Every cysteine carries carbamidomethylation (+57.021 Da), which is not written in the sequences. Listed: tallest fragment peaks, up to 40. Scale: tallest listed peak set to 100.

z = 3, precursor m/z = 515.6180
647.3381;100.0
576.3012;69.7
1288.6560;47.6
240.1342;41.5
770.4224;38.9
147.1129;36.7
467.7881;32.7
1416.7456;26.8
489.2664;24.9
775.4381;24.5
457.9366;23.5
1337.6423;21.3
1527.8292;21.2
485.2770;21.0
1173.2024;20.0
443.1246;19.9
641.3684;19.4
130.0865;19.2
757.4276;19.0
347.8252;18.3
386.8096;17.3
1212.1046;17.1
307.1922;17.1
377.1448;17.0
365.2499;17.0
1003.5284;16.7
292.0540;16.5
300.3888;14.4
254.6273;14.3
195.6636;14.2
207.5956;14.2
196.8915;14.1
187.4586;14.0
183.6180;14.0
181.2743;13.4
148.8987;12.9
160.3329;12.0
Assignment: KKNGGGVEKASGPSTK
Assignment confidence: 99%
Could also be: n/a
Elemental formula: C64H113N21O23 | Calculated mass: 1543.8318 Da | Intensity explained: 51% | Backbone bonds with an ion: 10 of 15 | Protein: FACT complex subunit ssrp1-B (hmg-3, O01683) | Location: 627-642 | Organism: Caenorhabditis elegans | Measured neutral mass: 1543.832 Da | Order not shown by the fragments: N3-G5, G12-T15
Interpreted peaks: {"130.0865": "y1-NH3", "147.1129": "y1", "485.2770": "b5", "489.2664": "y5", "576.3012": "y6", "641.3684": "b7", "647.3381": "y7", "757.4276": "y8-H2O", "770.4224": "b8", "775.4381": "y8", "1003.5284": "y10", "1288.6560": "y14", "1416.7456": "y15"}

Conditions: organism=Caenorhabditis elegans. Recorded for this sample: strain: syp-4::ha(ie29); gfp::cosa-1(meIs8); genotype: HA-tagged SYP-4, GFP-tagged COSA-1; material: meiotic nuclei from germline; time: young adult (48 hours after L1); medium: peptone-enriched nematode growth medium with E. coli OP50; treatment: bait: anti-HA antibody (SYP-4::HA); extract: anti-HA immunoprecipitation, in-gel digestion. Digestion of the proteins employed chymotrypsin.